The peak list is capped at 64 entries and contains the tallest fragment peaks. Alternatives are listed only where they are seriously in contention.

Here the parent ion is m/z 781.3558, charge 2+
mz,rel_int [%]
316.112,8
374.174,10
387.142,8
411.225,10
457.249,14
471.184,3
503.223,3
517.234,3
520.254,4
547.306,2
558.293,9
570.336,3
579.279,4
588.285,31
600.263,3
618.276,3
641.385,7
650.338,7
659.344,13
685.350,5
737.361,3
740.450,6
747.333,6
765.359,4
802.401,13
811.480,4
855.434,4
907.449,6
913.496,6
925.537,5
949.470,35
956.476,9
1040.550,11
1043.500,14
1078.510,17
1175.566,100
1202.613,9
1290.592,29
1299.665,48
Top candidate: AAEDPEFE(+14.02)TFYTK, 0.90
Modifications: methylation on E8; Theoretical neutral mass: 1560.6984 Da; Protein's organism: Arabidopsis thaliana; Neutral mass: 1560.697 Da
Peaks accounted for: int(AED) at 316.112, int(PEF) at 374.174, y3 at 411.225, int(PEFE(+14.02)) at 517.234, y4 at 558.293, y9-H2O^2 at 579.279, y9^2 at 588.285, int(PEFE(+14.02)T) at 618.276, y5 at 659.344, y6 at 802.401, y7 at 949.470, y8 at 1078.510, y9 at 1175.566, y10 at 1290.592

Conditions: Taxon: Arabidopsis thaliana. Sample conditions: strain: Col-0; time: 2.5 weeks growth; medium: soil, 16 hour photoperiod. Protease for the digest: trypsin. Run on Q Exactive.